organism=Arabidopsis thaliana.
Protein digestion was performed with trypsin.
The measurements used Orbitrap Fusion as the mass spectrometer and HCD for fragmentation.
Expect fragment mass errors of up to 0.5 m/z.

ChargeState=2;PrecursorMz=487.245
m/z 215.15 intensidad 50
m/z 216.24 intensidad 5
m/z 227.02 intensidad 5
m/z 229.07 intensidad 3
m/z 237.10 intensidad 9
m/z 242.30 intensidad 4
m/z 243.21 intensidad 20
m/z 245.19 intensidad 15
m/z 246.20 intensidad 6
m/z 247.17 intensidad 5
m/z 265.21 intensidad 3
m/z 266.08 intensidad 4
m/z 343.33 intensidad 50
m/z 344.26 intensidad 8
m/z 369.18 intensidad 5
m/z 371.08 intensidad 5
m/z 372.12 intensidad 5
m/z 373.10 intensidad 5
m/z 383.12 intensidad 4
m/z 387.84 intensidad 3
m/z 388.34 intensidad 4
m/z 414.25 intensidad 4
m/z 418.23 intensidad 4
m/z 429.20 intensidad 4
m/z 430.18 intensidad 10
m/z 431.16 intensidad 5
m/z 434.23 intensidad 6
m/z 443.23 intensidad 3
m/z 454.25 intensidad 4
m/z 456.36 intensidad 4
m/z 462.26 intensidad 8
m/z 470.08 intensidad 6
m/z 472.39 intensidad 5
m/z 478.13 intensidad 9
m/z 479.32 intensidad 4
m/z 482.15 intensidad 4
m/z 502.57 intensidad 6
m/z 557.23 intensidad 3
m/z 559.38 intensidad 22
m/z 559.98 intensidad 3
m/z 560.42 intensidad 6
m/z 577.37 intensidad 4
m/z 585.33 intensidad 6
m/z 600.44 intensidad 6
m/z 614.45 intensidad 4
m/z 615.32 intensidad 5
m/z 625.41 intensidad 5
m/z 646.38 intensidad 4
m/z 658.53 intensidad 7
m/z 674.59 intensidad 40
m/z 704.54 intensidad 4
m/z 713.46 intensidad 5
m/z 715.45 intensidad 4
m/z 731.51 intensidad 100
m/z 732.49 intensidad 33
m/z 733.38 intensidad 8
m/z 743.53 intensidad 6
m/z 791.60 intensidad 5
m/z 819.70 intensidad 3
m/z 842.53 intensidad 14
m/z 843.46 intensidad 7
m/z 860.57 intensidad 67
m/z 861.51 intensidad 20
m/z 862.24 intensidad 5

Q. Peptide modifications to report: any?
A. No.

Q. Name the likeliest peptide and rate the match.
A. IEGDSEPVK
Confidence: 99%
Other possibilities: none

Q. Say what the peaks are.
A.
y3: 343.33
y4: 472.39
y4^2+: 237.10
y5: 559.38
y6: 674.59
y7: 731.51
y8: 860.57
b2: 243.21
y7-H2O: 713.46
y8-H2O: 842.53
a2: 215.15
parent-H2O^2+: 478.13
y7 isotope: 732.49
y8 isotope: 861.51

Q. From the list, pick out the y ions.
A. y3, y4, y5, y6, y7 and y8.